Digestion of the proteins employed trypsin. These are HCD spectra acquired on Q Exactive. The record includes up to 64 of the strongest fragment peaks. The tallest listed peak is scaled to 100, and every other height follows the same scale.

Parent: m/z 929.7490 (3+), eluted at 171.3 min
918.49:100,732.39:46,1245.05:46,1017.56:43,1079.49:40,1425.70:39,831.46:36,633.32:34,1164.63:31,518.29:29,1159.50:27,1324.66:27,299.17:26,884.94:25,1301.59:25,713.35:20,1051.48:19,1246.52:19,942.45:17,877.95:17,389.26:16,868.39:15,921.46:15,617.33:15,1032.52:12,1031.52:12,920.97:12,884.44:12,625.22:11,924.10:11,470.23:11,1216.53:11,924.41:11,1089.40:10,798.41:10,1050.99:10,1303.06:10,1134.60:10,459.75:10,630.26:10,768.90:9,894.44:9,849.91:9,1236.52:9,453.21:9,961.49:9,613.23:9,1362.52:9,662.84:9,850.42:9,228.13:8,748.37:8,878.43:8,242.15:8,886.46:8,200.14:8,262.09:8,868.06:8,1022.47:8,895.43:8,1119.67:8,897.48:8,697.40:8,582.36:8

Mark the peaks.
389.26 y4, 518.29 y5, 633.32 y6, 732.39 y7, 831.46 y8, 918.49 y9, 459.75 y9++, 1017.56 y10, 1164.63 y11, 1324.66 y12, 662.84 y12++, 1425.70 y13, 713.35 y13++, 849.91 y15++, 942.45 y17++, 1022.47 y18++, 1050.99 y19++, 1079.49 y20++, 1159.50 y21++, 1216.53 y22++, 1245.05 y23++, 1301.59 y24++, 868.06 y24+++, 299.17 b3, 470.23 b5, 1362.52 b13, 1236.52 y23-NH3++, 453.21 b5-NH3, 613.23 b6-NH3, 242.15 int(QL), 262.09 int(TC[Carbamidomethyl]), 868.39 y24+++ 13C

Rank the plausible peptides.
GQLGNC[Carbamidomethyl]GGC[Carbamidomethyl]GQC[Carbamidomethyl]ITC[Carbamidomethyl]FVSVVDEGGKK (confident, 99%)